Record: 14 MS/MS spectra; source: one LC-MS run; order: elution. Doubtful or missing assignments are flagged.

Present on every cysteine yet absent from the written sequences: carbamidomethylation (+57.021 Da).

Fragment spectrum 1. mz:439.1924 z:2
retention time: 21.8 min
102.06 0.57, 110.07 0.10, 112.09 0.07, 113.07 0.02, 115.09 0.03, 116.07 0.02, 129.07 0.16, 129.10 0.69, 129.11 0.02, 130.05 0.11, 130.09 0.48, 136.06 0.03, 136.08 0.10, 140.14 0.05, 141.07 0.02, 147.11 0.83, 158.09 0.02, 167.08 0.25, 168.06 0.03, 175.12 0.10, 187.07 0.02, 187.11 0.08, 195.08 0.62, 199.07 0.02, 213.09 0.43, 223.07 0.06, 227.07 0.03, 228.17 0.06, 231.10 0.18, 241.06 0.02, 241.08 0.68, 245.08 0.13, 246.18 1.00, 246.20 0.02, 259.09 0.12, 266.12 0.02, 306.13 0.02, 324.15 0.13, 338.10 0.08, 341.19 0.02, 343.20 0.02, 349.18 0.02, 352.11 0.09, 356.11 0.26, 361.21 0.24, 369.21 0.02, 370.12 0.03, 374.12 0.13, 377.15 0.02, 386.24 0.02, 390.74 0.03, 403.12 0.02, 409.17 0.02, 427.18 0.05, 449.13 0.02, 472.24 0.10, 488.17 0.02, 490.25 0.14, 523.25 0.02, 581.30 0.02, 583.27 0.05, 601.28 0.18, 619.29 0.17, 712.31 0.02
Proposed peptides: unidentified

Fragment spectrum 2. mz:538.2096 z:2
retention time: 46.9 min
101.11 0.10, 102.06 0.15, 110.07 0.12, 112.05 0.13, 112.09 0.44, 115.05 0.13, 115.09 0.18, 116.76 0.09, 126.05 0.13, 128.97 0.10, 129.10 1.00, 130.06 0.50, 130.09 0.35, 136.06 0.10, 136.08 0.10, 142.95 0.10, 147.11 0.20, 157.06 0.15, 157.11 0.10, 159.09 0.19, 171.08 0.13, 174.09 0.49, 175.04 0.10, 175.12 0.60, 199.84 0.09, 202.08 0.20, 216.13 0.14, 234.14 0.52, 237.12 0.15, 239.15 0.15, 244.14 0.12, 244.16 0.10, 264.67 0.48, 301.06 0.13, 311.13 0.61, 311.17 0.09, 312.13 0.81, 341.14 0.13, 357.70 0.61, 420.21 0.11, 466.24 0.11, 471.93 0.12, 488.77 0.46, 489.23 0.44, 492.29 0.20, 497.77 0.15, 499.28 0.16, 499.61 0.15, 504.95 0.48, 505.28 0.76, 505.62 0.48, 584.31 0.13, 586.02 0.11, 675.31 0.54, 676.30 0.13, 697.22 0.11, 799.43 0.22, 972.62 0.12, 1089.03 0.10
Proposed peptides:
1) NSTWS[Phospho]GESK [medium]
Peak identities: immonium K at 101.11; immonium E at 102.06; y1-H2O at 129.10; y1-NH3 at 130.09; y1 at 147.11; immonium W at 159.09; a2 at 174.09; b2 at 202.08; y2-H2O at 216.13; y2 at 234.14; y4 at 420.21; y5-H3PO4 at 489.23; y6-H3PO4 at 675.31

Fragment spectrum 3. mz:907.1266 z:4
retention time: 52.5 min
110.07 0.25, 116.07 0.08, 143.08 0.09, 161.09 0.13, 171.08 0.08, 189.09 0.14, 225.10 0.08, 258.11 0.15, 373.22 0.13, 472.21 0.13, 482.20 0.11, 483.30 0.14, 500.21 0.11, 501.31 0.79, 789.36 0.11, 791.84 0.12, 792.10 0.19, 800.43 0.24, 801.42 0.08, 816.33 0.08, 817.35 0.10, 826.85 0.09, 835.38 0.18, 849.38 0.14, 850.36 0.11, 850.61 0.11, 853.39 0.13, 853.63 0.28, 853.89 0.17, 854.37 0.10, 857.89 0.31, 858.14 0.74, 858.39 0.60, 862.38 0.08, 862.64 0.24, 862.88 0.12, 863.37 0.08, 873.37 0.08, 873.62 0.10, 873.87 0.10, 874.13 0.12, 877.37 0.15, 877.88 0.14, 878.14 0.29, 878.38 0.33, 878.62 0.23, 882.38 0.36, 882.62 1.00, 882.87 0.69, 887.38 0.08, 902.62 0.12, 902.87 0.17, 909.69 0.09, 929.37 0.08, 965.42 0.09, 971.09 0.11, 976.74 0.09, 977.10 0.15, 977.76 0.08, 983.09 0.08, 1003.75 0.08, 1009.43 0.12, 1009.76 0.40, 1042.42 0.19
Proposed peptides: no reliable match

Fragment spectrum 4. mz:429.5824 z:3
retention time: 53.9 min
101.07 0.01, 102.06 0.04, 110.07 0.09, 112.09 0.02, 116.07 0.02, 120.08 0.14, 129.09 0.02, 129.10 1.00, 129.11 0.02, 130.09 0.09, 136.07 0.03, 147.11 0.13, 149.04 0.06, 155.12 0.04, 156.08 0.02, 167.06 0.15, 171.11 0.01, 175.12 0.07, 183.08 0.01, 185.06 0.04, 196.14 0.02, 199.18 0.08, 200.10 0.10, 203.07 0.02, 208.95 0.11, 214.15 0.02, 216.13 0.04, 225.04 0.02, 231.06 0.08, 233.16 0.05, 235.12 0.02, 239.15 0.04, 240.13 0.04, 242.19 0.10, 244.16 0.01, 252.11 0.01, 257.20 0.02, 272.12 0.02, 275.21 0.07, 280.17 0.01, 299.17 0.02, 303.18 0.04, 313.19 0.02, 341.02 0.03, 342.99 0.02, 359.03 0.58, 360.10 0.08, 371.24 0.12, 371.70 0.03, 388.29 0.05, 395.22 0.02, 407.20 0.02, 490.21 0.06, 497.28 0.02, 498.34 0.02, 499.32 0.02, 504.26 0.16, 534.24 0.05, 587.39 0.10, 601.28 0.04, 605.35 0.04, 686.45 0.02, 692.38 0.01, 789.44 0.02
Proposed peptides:
1) LKDDEVAQLKK [fairly high]
Monoisotopic mass: 1285.7242 Da
Matched intensity: 38%
Protein match: L-lactate dehydrogenase B chain (LDHB, P07195)
Taxon: Homo sapiens
Peak identities: immonium Q at 101.07; immonium E at 102.06; y1-H2O at 129.10; y1-NH3 at 130.09; y1 at 147.11; b2 at 242.19; y2-H2O at 257.20; y2 at 275.21; y3 at 388.29; y4-H2O at 498.34; y4-NH3 at 499.32; y5 at 587.39; b5 at 601.28; y6 at 686.45

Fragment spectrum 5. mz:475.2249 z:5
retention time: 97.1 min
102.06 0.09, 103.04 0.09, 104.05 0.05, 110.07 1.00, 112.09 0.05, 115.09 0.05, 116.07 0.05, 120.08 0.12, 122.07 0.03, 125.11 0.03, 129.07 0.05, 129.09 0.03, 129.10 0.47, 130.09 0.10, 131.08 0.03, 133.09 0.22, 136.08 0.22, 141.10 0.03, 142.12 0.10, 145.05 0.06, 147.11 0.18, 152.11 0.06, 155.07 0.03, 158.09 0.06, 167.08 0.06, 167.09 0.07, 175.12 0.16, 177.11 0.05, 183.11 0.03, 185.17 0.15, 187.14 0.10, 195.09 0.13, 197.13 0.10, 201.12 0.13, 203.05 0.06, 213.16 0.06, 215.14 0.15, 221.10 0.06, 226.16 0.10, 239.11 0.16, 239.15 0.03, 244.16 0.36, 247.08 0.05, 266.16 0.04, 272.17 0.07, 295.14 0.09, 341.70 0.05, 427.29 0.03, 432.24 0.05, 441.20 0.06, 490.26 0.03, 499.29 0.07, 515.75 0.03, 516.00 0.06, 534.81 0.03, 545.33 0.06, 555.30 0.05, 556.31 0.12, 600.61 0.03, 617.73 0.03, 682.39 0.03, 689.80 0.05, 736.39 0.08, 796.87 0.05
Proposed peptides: no reliable match

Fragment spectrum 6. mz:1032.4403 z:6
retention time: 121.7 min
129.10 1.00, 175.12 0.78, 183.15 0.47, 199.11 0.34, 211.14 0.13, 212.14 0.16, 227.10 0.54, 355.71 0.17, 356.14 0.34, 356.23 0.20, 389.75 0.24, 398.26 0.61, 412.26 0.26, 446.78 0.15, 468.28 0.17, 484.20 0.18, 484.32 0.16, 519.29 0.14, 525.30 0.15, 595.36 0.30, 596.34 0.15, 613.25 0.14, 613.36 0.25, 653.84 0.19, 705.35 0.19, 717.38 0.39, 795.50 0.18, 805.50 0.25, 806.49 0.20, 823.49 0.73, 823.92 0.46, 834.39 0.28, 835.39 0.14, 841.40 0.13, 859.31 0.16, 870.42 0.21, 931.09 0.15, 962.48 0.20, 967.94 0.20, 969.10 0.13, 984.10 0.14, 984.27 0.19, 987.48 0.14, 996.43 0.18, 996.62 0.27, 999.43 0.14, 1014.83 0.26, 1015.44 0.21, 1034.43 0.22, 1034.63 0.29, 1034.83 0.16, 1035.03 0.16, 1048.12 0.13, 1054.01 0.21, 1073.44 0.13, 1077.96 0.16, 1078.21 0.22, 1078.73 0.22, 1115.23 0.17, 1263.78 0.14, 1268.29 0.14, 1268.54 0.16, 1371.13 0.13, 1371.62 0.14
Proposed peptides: unidentified

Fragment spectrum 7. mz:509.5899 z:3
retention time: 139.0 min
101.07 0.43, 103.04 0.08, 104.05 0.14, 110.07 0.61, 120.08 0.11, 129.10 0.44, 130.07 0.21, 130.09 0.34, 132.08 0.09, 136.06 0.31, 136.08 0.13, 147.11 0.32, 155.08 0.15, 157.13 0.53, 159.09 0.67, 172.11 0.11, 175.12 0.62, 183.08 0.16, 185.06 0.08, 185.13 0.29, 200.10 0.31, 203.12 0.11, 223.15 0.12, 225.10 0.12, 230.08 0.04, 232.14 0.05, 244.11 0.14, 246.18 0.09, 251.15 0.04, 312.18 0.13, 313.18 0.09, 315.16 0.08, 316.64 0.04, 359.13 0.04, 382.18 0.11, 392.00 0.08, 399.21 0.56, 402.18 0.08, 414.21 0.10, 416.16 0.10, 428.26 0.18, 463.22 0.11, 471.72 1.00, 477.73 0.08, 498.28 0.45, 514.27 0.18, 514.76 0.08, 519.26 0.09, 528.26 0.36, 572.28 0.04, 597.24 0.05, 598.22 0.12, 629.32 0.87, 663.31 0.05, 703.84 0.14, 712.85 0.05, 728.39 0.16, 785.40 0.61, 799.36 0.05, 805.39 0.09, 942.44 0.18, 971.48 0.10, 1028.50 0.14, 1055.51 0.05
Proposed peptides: no confident match

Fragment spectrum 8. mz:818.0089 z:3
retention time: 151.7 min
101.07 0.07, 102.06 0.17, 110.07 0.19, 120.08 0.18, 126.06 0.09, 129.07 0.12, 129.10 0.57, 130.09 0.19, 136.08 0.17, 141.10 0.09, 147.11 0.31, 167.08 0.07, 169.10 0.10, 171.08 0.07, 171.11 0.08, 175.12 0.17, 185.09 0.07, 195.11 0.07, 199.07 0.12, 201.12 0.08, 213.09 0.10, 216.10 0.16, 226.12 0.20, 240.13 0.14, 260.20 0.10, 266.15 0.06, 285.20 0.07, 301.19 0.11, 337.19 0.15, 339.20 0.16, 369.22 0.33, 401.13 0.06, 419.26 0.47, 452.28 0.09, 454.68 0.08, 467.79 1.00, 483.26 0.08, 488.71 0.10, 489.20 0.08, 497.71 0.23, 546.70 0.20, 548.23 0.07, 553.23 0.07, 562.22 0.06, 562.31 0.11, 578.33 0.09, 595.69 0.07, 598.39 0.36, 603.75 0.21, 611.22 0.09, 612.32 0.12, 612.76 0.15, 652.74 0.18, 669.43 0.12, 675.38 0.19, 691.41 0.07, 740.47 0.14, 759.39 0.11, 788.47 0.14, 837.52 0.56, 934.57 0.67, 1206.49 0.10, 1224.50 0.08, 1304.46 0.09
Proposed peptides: none found

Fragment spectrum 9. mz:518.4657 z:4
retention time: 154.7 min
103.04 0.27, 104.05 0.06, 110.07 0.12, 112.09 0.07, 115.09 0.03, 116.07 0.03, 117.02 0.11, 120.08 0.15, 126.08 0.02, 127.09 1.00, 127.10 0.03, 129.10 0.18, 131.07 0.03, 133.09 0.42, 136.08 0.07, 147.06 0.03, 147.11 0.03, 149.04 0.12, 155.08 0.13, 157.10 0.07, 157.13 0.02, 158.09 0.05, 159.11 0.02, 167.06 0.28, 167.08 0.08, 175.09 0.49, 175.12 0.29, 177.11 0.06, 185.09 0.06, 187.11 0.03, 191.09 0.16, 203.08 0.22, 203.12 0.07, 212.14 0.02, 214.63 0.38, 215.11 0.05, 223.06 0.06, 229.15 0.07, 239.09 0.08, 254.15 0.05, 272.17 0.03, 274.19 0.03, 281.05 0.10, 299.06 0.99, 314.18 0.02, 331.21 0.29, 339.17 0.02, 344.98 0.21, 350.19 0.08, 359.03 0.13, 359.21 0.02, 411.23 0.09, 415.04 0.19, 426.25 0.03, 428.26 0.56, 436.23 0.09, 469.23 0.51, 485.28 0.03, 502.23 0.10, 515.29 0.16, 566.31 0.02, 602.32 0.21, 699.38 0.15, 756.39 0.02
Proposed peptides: no reliable match

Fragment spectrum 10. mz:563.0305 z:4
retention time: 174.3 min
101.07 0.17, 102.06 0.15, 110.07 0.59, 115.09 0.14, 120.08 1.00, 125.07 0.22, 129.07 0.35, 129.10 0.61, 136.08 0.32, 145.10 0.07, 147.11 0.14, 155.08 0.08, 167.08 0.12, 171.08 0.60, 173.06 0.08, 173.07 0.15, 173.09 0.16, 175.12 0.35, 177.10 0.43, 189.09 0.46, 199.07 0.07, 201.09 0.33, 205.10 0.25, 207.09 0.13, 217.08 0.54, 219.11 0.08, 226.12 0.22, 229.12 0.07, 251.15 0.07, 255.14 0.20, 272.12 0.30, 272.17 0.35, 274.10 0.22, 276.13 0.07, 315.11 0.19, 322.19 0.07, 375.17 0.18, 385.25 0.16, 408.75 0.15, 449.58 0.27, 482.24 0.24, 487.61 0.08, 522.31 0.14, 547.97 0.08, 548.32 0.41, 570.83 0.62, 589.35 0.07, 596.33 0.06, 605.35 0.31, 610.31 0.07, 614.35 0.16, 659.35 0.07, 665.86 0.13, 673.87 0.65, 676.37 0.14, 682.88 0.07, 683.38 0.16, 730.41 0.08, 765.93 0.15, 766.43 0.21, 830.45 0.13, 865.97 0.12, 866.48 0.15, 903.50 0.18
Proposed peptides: no reliable match

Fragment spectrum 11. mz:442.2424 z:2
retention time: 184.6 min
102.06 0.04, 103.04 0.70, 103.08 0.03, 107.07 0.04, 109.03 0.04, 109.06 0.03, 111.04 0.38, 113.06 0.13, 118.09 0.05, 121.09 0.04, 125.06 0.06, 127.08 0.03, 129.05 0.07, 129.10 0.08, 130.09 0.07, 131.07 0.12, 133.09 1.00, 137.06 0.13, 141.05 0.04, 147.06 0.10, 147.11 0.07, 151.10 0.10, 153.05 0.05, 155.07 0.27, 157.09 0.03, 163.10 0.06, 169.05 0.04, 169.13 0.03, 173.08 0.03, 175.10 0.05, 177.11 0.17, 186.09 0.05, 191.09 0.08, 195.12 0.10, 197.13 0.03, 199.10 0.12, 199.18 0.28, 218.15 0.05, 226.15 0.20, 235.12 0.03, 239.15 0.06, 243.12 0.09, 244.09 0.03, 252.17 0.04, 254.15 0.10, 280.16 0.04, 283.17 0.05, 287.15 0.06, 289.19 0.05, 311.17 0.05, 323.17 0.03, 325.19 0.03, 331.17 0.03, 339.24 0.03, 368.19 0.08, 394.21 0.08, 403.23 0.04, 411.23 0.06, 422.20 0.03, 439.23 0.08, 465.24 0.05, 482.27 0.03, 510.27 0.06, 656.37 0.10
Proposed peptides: unknown

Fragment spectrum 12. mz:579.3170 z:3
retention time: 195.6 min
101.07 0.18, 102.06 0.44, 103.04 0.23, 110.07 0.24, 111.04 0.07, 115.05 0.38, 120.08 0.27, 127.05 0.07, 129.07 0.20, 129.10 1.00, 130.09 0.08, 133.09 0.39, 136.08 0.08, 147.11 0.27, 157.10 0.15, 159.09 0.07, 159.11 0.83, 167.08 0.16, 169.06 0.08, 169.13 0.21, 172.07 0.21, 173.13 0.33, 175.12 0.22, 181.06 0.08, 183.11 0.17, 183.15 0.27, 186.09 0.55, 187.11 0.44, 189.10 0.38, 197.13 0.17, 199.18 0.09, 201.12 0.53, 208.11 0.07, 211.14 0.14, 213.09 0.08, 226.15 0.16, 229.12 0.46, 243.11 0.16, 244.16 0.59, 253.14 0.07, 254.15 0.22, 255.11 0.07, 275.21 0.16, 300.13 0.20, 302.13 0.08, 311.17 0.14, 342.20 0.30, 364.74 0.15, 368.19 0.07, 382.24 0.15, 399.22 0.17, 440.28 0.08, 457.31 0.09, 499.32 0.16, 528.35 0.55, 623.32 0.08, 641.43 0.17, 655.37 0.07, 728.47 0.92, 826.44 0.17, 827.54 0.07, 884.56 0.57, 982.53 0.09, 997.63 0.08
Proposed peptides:
1) GGGQLDLLGVSLAS[Phospho]LKK [high]
Monoisotopic mass: 1734.9281 Da
Matched intensity: 40%
Protein match: Chromosome transmission fidelity protein 18 homolog (CHTF18, Q8WVB6)
Taxon: Homo sapiens
Peak identities: immonium Q at 101.07; b2 at 115.05; y1-H2O at 129.10; y1-NH3 at 130.09; y1 at 147.11; b3 at 172.07; GGQ internal at 243.11; y2 at 275.21; b4 at 300.13; LDL internal at 342.20; y7-H3PO4++ at 364.74; DLLG internal at 399.22; y4-H3PO4 at 457.31; y10-H3PO4++ at 499.32; y5-H3PO4 at 528.35; y6-H3PO4 at 641.43; y7-H3PO4 at 728.47; y7 at 826.44; y8-H3PO4 at 827.54; y9-H3PO4 at 884.56; y9 at 982.53; y10-H3PO4 at 997.63

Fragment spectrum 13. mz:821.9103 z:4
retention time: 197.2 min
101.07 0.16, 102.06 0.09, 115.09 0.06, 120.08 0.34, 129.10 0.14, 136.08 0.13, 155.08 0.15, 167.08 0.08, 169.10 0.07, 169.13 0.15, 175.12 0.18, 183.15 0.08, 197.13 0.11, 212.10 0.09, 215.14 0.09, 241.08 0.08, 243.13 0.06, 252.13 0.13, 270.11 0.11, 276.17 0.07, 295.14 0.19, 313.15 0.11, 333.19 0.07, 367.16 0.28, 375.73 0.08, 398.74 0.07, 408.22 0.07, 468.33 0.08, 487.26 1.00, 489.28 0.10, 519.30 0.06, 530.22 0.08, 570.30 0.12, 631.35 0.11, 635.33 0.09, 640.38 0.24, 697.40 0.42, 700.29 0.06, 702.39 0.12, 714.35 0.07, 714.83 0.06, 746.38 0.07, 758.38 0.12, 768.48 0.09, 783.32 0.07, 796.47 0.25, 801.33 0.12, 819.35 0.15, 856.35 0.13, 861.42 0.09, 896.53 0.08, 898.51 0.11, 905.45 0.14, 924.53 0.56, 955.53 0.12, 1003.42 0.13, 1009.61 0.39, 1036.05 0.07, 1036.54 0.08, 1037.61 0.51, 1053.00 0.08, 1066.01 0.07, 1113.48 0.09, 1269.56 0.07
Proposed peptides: no reliable match

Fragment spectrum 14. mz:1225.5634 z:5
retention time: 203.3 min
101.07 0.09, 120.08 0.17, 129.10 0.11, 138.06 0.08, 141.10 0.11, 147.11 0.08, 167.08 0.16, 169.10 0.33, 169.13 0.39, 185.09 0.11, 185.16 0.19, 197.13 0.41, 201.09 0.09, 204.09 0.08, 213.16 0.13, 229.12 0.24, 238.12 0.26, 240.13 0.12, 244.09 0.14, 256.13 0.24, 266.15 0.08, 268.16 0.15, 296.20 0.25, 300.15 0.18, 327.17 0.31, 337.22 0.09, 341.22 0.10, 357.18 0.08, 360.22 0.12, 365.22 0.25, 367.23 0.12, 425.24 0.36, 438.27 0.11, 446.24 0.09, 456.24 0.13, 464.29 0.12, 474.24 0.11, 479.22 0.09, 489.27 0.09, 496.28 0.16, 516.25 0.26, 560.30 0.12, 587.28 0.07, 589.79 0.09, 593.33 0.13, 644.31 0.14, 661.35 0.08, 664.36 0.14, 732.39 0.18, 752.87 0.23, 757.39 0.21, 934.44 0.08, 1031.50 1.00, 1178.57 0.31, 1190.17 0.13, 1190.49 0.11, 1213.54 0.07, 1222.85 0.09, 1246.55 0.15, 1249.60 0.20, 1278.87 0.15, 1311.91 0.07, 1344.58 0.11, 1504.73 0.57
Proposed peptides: no confident match

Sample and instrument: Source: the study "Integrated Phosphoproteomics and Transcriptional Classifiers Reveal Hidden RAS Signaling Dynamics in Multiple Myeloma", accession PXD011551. Material from Homo sapiens was analysed. Sample conditions: health: multiple myeloma; strain: AMO-1; extract: phosphopeptide enrichment (Fe3+-IMAC). Digestion was done with trypsin. Acquired on Q Exactive Plus with HCD.